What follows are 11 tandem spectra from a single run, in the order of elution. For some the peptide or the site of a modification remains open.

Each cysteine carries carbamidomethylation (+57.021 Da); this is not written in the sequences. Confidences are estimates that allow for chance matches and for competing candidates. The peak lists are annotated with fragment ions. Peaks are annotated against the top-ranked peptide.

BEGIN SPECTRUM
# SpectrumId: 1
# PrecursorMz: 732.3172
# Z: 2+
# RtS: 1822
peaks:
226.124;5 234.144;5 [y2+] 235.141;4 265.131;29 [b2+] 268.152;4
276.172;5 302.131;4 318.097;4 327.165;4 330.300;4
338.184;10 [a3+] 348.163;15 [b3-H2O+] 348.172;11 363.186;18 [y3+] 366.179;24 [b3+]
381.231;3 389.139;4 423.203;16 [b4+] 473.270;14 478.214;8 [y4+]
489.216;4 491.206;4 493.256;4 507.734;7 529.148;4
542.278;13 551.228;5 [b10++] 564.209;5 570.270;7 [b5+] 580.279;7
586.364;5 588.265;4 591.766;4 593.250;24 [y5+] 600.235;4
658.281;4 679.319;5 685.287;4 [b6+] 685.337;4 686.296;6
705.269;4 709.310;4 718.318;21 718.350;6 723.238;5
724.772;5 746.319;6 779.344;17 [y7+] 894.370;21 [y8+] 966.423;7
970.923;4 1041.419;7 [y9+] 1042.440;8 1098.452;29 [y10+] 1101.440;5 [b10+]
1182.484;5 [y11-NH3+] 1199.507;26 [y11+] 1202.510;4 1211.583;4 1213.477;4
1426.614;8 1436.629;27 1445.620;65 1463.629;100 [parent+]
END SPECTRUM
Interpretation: [Formyl]-HVTGFDSVDDESK
Match confidence: 0.85
Modifications: formylation on the N-terminus
Precursor mass error: -0.9 ppm
Bonds covered: 9 of 12
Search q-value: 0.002
Order not fixed by the main ion series: H1-V2, S7-V8, S12-K13

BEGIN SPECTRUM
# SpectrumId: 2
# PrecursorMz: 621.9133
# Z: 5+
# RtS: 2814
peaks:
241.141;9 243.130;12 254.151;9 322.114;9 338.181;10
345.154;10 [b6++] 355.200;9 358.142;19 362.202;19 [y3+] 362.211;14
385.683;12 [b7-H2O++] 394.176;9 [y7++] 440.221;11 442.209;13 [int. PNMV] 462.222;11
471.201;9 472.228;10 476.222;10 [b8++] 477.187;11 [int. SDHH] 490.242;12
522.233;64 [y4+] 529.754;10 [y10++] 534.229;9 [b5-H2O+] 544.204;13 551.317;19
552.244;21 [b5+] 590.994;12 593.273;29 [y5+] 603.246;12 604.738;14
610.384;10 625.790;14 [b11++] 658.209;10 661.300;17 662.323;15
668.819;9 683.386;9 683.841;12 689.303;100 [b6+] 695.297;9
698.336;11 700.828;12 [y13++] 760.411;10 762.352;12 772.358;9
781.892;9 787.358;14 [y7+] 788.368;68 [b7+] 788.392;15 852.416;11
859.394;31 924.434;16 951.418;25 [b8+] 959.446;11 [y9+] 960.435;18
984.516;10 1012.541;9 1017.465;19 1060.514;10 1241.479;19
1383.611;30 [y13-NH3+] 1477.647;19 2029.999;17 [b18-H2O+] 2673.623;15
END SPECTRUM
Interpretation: [Formyl]-ALSDHHVYLEGTLLKPNMVTAGHACSQK
Match confidence: 0.40

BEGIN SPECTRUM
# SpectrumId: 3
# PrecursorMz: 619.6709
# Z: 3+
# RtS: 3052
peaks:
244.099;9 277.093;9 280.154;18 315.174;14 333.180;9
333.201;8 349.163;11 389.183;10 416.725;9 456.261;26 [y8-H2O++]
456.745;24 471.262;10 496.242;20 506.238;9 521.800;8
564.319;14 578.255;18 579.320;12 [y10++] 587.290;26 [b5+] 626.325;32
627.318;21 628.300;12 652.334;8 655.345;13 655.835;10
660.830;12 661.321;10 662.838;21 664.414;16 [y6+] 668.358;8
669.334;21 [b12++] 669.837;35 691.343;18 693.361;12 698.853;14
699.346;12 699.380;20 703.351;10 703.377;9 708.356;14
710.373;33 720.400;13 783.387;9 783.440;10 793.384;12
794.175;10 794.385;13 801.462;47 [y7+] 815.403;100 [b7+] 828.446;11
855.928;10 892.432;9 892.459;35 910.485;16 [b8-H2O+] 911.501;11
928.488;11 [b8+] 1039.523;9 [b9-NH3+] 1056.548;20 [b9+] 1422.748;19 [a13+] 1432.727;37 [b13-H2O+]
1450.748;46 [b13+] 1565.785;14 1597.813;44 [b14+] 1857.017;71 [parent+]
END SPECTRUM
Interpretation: [Formyl]-LKGEMLDLQHGSLFLK
Match confidence: 0.70

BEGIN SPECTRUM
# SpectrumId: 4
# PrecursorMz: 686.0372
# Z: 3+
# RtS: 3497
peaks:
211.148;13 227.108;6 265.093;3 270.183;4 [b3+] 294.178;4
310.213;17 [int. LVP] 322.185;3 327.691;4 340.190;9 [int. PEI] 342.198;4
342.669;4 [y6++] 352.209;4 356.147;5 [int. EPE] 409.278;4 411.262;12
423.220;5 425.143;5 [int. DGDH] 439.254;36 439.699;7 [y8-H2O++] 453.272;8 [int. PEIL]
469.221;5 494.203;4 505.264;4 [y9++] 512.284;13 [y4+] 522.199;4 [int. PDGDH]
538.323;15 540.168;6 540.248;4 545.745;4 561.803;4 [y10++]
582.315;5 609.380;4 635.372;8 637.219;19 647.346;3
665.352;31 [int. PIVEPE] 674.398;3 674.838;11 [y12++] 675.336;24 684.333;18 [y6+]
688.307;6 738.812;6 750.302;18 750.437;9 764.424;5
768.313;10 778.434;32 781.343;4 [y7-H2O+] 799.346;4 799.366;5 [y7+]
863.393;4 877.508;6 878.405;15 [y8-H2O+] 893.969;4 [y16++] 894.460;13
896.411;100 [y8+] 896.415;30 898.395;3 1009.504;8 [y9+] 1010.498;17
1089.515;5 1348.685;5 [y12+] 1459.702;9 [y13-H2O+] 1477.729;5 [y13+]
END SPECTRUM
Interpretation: GLVPIVEPEILPDGDHDLK
Match confidence: 0.50
Lower-ranked matches: GIVPIVEPEILPDGDHDLK, 0.50
I/L variants: identical fragment masses.

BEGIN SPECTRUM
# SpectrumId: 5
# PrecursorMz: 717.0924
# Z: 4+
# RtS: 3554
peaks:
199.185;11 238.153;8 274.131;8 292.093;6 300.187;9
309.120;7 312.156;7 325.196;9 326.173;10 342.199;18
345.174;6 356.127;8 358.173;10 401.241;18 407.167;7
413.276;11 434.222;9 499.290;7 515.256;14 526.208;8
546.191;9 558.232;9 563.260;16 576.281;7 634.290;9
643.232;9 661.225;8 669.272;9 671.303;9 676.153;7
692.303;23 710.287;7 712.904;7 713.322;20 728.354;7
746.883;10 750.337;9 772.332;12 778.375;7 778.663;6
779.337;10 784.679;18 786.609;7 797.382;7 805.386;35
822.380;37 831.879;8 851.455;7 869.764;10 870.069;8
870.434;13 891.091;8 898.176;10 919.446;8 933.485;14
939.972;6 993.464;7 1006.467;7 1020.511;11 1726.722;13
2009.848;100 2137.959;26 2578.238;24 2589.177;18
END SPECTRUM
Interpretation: no reliable match

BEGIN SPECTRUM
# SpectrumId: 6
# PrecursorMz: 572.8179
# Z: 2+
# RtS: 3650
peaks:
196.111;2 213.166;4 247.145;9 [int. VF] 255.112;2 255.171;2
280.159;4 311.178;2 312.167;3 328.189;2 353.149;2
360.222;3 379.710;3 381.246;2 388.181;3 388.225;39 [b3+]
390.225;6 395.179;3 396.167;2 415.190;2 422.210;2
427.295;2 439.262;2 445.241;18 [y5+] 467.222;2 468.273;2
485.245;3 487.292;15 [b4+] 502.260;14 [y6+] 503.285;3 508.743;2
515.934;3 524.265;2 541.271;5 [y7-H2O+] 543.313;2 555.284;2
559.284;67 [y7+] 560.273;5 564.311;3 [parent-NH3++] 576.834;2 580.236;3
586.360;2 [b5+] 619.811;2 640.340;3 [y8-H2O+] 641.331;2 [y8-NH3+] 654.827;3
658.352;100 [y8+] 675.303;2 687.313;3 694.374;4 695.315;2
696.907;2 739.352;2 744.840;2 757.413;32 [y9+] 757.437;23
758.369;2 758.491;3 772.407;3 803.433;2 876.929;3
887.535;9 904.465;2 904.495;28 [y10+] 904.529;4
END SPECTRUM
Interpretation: [Formyl]-IVFVVGGPGSGK
Match confidence: 0.90
Modifications: formylation on the N-terminus
Precursor mass error: -6.6 ppm
Bonds covered: 6 of 11
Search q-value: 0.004
Order not fixed by the main ion series: I1-V2, P8-K12

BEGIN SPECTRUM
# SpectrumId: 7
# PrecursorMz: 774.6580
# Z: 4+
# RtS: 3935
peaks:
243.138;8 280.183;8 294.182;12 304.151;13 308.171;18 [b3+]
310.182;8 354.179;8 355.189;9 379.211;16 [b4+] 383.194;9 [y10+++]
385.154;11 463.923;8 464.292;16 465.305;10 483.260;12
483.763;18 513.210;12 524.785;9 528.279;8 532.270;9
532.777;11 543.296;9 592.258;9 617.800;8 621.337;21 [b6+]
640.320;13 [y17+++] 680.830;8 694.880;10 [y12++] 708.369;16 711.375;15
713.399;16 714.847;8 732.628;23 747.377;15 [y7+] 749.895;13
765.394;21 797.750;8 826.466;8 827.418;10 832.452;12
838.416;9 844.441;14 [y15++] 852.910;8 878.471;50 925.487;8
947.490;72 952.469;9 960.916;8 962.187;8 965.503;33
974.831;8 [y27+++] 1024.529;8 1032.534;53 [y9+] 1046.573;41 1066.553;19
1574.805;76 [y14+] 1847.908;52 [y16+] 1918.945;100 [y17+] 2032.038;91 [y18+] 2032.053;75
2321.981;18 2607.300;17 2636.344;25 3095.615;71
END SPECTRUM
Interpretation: VAHALENGLGVIACIGEKLDEREAGITEK at M+3
Match confidence: 0.60
Lower-ranked matches: VAHALEN[Deamidated]GLGVIACIGEKLDEREAGITEK at M+2, 0.25
Either deamidation, or the instrument picked a heavier isotope.

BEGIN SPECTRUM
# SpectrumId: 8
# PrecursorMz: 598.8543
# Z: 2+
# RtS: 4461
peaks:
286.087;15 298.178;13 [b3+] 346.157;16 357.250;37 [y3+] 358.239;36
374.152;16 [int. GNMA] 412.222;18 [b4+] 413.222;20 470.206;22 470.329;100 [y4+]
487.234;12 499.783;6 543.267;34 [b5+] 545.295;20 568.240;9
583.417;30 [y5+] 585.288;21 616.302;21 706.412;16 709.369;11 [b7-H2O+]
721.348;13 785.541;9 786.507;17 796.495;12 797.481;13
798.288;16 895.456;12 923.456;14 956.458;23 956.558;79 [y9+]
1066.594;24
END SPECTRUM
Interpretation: [Formyl]-LVGNMALLPLK
Match confidence: 0.90
Modifications: formylation on the N-terminus
Precursor mass error: -4.9 ppm
Bonds covered: 7 of 10
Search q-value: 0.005
Order not fixed by the main ion series: L1-V2, P9-K11

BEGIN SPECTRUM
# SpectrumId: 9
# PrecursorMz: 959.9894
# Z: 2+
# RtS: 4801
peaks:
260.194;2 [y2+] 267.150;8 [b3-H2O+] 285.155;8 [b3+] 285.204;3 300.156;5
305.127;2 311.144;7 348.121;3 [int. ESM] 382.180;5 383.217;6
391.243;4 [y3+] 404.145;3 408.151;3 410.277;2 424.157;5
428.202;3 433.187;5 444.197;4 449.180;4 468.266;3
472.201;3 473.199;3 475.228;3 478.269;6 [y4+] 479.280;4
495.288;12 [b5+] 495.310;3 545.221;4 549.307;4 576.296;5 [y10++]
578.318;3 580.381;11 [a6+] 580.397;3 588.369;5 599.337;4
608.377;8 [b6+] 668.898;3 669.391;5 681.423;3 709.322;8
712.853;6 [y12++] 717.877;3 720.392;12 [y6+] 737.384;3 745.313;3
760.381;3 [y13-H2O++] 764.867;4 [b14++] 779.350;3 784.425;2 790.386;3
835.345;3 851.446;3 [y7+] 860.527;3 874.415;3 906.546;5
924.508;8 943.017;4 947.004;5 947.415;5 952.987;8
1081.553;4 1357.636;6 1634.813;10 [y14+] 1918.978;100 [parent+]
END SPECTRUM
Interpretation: [Formyl]-AGKPIICATQMLESMIK
Match confidence: 0.85
Modifications: formylation on the N-terminus
Precursor mass error: -4.4 ppm
Bonds covered: 9 of 16
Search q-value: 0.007
Order not fixed by the main ion series: A1-K3, P4-I5, A8-Q10, L12-E13, I16-K17

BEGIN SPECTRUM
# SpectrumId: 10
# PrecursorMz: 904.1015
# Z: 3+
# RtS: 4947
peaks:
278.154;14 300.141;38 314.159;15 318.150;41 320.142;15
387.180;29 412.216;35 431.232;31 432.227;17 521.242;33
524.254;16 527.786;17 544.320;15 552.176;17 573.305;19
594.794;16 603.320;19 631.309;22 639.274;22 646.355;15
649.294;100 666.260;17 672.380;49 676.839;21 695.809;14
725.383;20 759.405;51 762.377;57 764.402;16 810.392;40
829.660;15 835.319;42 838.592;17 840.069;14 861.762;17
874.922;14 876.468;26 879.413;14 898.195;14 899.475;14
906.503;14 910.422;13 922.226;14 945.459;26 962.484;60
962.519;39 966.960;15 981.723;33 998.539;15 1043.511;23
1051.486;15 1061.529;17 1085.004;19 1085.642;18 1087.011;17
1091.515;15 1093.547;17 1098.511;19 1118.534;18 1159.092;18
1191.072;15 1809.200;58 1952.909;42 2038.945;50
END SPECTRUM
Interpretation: no reliable match

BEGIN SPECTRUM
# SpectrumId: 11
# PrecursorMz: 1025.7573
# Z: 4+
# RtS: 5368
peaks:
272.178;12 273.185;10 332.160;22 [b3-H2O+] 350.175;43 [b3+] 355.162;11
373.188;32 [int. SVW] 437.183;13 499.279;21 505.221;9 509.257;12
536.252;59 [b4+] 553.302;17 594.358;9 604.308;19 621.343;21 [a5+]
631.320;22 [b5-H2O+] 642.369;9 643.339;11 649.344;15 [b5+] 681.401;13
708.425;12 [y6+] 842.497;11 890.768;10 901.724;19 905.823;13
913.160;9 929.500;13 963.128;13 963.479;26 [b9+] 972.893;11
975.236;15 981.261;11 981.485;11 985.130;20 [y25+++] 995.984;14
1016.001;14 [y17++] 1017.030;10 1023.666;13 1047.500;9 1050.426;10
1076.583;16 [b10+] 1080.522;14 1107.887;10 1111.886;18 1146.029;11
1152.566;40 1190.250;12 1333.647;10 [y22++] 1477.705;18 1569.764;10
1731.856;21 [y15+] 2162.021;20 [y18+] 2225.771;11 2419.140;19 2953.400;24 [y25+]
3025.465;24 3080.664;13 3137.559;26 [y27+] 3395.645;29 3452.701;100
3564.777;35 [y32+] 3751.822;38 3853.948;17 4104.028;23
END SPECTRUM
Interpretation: YSVWIGGSILASLSTFQQMWISKQEYDESGPSIVHR
Match confidence: 0.90
Modifications: none
Precursor mass error: -3.6 ppm
Bonds covered: 11 of 35
Order not fixed by the main ion series: Y1-V3, G6-I9, S12-S14, T15-Q18, W20-I21, S22-G30, P31-R36

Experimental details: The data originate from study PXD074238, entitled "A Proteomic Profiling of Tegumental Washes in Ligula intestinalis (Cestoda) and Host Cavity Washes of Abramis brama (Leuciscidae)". The study characterises the host–parasite interface between Ligula intestinalis plerocercoids and their fish host, the common bream. Proteomes of tegumental washes from the parasite surface and of body cavity washes from infected and uninfected bream were compared, with each sample run in duplicate. The sample: extract: PBS wash with protease inhibitors. Digestion of the proteins employed trypsin. The spectra were recorded on timsTOF Pro.